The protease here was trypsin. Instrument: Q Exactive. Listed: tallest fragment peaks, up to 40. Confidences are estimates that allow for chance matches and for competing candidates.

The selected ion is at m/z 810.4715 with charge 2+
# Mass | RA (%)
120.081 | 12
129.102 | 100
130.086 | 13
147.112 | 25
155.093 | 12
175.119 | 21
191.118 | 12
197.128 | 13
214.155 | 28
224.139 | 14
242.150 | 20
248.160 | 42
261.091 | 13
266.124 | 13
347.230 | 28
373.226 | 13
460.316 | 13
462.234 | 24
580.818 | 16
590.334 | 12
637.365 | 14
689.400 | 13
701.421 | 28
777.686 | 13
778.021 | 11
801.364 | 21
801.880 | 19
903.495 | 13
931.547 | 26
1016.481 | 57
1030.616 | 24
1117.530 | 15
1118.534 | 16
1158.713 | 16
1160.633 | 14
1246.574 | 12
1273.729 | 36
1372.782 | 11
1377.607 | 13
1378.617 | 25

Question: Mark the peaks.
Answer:
mz,ion
129.102,y1-H2O
248.160,y2
1273.729,b12
347.230,y3
701.421,y13(2+)
931.547,y9
147.112,y1
462.234,b4
1030.616,y10
580.818,b11(2+)
1158.713,y11
637.365,b12(2+)
1160.633,b11
460.316,y4
903.495,b8
689.400,b6
130.086,y1-NH3
120.081,imm F
191.118,a2
590.334,b5
1372.782,b13

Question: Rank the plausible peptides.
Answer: {"AFKDKVDVASVIVTK": 0.99}

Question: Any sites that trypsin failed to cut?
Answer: Missed after K3 and K5; count 2.